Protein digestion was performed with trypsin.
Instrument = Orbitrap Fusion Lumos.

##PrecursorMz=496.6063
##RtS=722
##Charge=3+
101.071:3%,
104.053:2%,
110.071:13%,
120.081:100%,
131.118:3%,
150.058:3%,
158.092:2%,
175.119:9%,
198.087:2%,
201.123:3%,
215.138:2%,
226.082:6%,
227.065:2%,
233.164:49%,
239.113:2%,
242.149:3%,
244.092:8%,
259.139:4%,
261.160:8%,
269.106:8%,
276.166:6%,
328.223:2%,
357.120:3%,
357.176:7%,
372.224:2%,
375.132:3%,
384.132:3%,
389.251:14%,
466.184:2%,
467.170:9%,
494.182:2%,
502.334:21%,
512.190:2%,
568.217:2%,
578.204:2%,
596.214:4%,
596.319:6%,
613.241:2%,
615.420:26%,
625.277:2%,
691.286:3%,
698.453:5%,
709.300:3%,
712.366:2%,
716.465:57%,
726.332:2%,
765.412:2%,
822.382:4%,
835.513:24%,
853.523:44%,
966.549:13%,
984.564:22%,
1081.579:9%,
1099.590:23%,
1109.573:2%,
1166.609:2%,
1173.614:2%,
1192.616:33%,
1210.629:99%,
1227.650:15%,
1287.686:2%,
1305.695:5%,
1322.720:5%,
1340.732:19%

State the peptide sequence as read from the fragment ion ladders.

The neutral mass is 1486.797 Da for the 3+ precursor at m/z 496.6063.

Take water plus a proton (19.018) as the start and read the y series from the C-terminus:
y1 175.119: +156.101 = R
y2 276.166: +101.047 = T
y3 389.251: +113.085 = L/I
y4 502.334: +113.083 = L/I
y5 615.420: +113.086 = L/I
y6 716.465: +101.045 = T
y7 853.523: +137.058 = H
y8 984.564: +131.041 = M
y9 1099.590: +115.026 = D
y10 1227.650: +128.060 = Q
y11 1340.732: +113.082 = L/I
Interval from the last y ion to the full peptide (MH+): 147.07 = F

Calculated mass 1486.797 Da; matched peptide FLQDMHTLLLTR. Telling L from I takes more than these masses.

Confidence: high
Matched peaks: {"101.07": "immonium Q", "104.05": "immonium M", "110.07": "immonium H", "120.08": "immonium F", "158.09": "y1-NH3", "175.12": "y1", "215.14": "internal-TL", "233.16": "a2", "239.11": "internal-HT", "242.15": "internal-LQ", "244.09": "internal-QD", "259.14": "y2-NH3", "261.16": "b2", "269.11": "internal-MH", "276.17": "y2", "328.22": "internal-TLL", "357.18": "internal-LQD", "372.22": "y3-NH3", "375.13": "internal-QDM", "384.13": "internal-DMH", "389.25": "y3", "502.33": "y4", "512.19": "internal-QDMH", "615.42": "y5", "698.45": "y6-H2O", "716.47": "y6", "835.51": "y7-H2O", "853.52": "y7", "966.55": "y8-H2O", "984.56": "y8", "1081.58": "y9-H2O", "1099.59": "y9", "1210.63": "y10-NH3", "1227.65": "y10", "1322.72": "y11-H2O", "1340.73": "y11"}